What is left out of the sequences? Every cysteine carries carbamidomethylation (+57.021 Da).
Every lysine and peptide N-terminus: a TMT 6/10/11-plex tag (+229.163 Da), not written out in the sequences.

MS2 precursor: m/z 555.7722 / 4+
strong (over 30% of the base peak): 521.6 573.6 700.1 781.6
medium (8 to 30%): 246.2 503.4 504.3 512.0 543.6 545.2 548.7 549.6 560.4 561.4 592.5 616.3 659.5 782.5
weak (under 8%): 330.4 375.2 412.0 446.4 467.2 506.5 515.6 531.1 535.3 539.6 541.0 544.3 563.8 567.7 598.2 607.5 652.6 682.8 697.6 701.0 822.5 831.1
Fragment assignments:
y2 246.2
y7²⁺ 330.4
y3 375.2
y4 446.4
y5 503.4
b3-NH3 535.3
y6 560.4
y6+i 561.4
b8²⁺ 563.8
b9²⁺ 607.5
y7 659.5
b11²⁺ 700.1
b12²⁺ 781.6
b13²⁺ 831.1
Peptide call: NAHS(fo)ATTWSGQYVGGAEAR
Estimated confidence: 25%
Could also be: NAHSATTWS(fo)GQYVGGAEAR 20%; NAHSATT(fo)WSGQYVGGAEAR 20%; NAHSAT(fo)TWSGQYVGGAEAR 20%

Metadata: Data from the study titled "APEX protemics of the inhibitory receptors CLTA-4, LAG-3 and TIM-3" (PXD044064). Taxon: Mus musculus. Conditions of this sample: strain: CL4 TCR transgenic BALB/c; material: CD8+ cytotoxic T cells; medium: IL-2 medium; extract: streptavidin pull-down of APEX2 biotinylated proteins. The digest was prepared with trypsin. Precursors were fragmented using CID; instrument: Orbitrap Fusion. Fragment tolerance: 0.5 m/z.